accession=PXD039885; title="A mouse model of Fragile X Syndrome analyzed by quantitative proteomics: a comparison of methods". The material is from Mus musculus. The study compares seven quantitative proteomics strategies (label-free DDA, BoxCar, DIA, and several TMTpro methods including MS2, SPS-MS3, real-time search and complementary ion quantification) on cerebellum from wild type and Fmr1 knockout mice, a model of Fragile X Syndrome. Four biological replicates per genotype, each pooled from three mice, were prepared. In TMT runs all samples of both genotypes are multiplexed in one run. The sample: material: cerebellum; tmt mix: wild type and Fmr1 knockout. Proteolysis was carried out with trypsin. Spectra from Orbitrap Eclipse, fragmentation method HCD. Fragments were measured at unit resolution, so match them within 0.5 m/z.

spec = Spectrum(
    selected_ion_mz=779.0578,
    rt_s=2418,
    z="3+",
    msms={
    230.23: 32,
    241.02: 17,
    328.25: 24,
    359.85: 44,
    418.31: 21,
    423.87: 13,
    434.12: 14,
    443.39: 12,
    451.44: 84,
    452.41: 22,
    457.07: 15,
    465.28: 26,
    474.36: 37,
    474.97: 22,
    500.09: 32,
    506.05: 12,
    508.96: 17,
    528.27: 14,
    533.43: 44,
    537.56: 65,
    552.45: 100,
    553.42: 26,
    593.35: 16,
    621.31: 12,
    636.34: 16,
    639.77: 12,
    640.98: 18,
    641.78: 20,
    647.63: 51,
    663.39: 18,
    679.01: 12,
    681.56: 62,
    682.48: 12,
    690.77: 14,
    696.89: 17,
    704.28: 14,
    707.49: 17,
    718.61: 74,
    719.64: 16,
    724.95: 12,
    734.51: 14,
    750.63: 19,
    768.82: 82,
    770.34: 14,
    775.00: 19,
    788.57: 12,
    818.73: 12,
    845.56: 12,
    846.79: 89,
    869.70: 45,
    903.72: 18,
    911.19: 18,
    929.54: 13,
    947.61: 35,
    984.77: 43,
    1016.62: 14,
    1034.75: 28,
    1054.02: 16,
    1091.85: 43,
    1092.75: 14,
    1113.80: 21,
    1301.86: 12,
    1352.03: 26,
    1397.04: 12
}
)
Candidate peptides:
* [TMTpro]-LDNAQTSGMEDTSETK[TMTpro] - 0.99
Modifications: a TMTpro tag on the N-terminus and a TMTpro tag on K16
Elemental formula: C83[13C]14H161N21[15N]4O38S
Mass error: +0.4 ppm
Explained intensity: 59%
Bonds covered: 15 of 15
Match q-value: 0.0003
Source protein: Remodeling and spacing factor 1 (Rsf1, E9PWW9)
Species: Mus musculus
Observed mass: 2334.152 Da
Residues whose order the peaks leave open: none
Peaks accounted for:
m/z 418.31: b1
m/z 451.44: y1
m/z 452.41: y1 iso1
m/z 533.43: b2
m/z 537.56: b8-H2O++
m/z 552.45: y2
m/z 553.42: y2 iso1
m/z 647.63: b3
m/z 681.56: y3
m/z 682.48: y3 iso1
m/z 718.61: b4
m/z 719.64: b4 iso1
m/z 750.63: y4-H2O
m/z 768.82: y4
m/z 846.79: b5
m/z 869.70: y5
m/z 947.61: b6
m/z 984.77: y6
m/z 1034.75: b7
m/z 1091.85: b8
m/z 1092.75: b8 iso1
m/z 1113.80: y7
m/z 1301.86: y9
m/z 1352.03: b10